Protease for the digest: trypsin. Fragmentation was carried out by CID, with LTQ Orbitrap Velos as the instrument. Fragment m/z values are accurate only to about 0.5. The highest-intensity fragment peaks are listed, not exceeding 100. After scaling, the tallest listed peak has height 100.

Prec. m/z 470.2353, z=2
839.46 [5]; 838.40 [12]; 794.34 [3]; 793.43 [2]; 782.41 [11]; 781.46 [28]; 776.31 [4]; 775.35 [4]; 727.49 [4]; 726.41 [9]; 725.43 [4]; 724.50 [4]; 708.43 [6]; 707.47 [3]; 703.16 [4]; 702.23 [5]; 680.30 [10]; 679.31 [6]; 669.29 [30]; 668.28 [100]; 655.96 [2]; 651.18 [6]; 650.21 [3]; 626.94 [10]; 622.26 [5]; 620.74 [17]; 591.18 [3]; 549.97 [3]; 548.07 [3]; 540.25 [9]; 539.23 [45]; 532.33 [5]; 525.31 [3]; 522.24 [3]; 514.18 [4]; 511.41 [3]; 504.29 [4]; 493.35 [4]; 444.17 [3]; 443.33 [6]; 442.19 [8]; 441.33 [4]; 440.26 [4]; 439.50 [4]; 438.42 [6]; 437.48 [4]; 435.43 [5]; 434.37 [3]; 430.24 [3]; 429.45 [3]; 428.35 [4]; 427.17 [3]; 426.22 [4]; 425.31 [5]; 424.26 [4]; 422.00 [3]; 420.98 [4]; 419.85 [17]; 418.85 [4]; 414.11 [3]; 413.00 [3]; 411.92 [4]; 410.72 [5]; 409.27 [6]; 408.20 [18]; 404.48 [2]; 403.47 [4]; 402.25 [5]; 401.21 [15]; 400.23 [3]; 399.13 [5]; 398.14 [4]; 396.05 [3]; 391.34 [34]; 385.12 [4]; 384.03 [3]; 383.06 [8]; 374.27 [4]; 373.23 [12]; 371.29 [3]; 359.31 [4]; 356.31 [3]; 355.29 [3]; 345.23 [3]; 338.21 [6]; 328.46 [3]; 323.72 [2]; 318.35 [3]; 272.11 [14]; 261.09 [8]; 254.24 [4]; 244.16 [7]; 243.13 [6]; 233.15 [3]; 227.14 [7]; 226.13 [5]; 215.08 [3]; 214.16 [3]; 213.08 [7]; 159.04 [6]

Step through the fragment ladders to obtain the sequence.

The precursor at m/z 470.2353 with charge 2+ has a neutral mass of 938.456 Da.

y ladder, read from the C-terminal end, beginning with water plus a proton (19.018):
y2 261.09: +242.07 = possibly E + L/I, or K/Q + N
y3 408.20: +147.11 = F
y4 539.23: +131.03 = M
y5 668.28: +129.05 = E
y6 781.46: +113.18 = L/I
y7 838.40: +56.94 = G
Spacing between the final y ion and MH+: 101.06 = T

b fragments, read from the N-terminus, starting with one proton (1.007):
b2 159.04: +158.03 = possibly A + S, or G + T
b3 272.11: +113.07 = L/I
b4 401.21: +129.10 = E
b6 679.31: +278.10 = possibly D + Y, or F + M, or M + M(+15.99)
b7 793.43: +114.12 = N
Interval from the last b ion to the full peptide (MH+ less H2O): 128.02 = K/Q

For the matched peptide, TGIEMFNK, the calculated mass is 938.453 Da. Caveat: nothing in these steps tells L from I or K from Q.

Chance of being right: 99%
Interpreted peaks: 159.04 [b2]; 243.13 [y2-H2O]; 261.09 [y2]; 272.11 [b3]; 373.23 [a4]; 391.34 [y6^2]; 401.21 [b4]; 402.25 [b4 13C]; 408.20 [y3]; 409.27 [y3 13C]; 419.85 [y7^2]; 514.18 [b5-H2O]; 522.24 [y4-NH3]; 539.23 [y4]; 540.25 [y4 13C]; 668.28 [y5]; 669.29 [y5 13C]; 679.31 [b6]; 775.35 [b7-H2O]; 776.31 [b7-NH3]; 781.46 [y6]; 782.41 [y6 13C]; 793.43 [b7]; 838.40 [y7]; 839.46 [y7 13C]